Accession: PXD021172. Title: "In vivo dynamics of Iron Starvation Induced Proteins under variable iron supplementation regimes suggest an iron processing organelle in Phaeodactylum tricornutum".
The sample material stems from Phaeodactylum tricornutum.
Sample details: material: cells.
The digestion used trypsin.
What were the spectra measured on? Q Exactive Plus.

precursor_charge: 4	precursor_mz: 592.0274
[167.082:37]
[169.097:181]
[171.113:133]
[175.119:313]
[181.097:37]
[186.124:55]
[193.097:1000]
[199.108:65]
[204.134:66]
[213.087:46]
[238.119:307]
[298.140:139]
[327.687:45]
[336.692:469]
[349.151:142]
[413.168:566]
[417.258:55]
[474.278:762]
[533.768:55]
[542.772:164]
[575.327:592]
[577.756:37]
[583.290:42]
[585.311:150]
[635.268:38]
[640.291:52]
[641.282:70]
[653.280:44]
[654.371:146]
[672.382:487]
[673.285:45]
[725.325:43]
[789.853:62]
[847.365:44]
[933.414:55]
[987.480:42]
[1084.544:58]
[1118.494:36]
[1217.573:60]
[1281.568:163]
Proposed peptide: [Carbamidomethyl]-YQEEM[Oxidation]KHYVPAEDPTGGGKR [tentative]; [Carbamidomethyl]-YQEEMKH[Oxidation]YVPAEDPTGGGKR [speculative]
Same sequence; the site is what is uncertain.
Neutral mass: 2364.080 Da
Fragment ions (top candidate): 193.097 is a1, 474.278 is y5, 575.327 is y6, 413.168 is internal PAED, 672.382 is y7, 336.692 is y7 2+, 175.119 is y1, 169.097 is internal PA, 542.772 is y11 2+, 1281.568 is b9, 654.371 is y7-H2O, 349.151 is b2, 298.140 is internal PAE, 171.113 is internal PT-CO, 641.282 is b9 2+, 199.108 is internal PT, 789.853 is b12 2+, 1084.544 is y11, 417.258 is y4, 533.768 is y11-H2O 2+, 186.124 is internal GK, 213.087 is internal DP, 327.687 is y7-H2O 2+, 847.365 is b13 2+, 725.325 is b11 2+, 987.480 is y10, 181.097 is internal PT-H2O, 1118.494 is b8-CH4SO